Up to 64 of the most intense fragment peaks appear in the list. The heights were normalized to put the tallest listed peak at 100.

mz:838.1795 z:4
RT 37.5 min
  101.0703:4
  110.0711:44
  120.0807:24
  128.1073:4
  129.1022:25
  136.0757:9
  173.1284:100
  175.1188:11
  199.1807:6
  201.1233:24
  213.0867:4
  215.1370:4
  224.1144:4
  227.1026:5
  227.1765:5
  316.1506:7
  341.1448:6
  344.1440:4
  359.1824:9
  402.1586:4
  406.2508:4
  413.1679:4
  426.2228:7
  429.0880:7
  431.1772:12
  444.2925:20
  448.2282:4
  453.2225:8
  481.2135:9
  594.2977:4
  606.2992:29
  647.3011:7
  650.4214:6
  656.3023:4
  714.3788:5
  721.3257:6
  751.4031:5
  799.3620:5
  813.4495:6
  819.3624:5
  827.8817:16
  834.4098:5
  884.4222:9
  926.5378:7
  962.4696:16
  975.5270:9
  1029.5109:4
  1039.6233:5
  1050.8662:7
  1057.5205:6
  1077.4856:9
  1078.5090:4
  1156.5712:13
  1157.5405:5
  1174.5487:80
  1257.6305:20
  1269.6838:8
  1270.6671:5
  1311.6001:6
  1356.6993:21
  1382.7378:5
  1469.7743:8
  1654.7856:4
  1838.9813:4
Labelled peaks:
175.12 → y1
448.23 → y3
606.30 → y5
721.33 → y6
834.41 → y7
962.47 → y8
1077.49 → y9
1174.55 → y10
1311.60 → y11
656.30 → y11²⁺
827.88 → y15²⁺
884.42 → y16²⁺
201.12 → b2
316.15 → b3
431.18 → b4
1257.63 → b11
1356.70 → b12
1469.77 → b13
359.18 → y2-H2O
647.30 → y11-H2O²⁺
819.36 → y15-NH3²⁺
413.17 → b4-H2O
173.13 → a2
199.18 → internal LI-CO
213.09 → internal PD
227.18 → internal LI
341.14 → internal PDQ
344.14 → internal IDD
101.07 → imm. Q
110.07 → imm. H
Call: SIDDISLIRDEVILIGATNHPDQLDSAAW(+15.99)R
Probability: 75%
Not ruled out: something unlisted - 25%
Measured neutral mass: 3348.689 Da

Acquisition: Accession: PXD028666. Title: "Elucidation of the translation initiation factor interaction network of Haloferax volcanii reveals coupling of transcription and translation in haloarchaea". This one is from Haloferax volcanii. Conditions of this sample: material: cytoplasmic extract, nickel affinity eluate; extract: His6-tag co-affinity isolation, tryptic digest. The digestion used trypsin. For these measurements the instrument was LTQ Orbitrap Velos and fragmentation was done by HCD.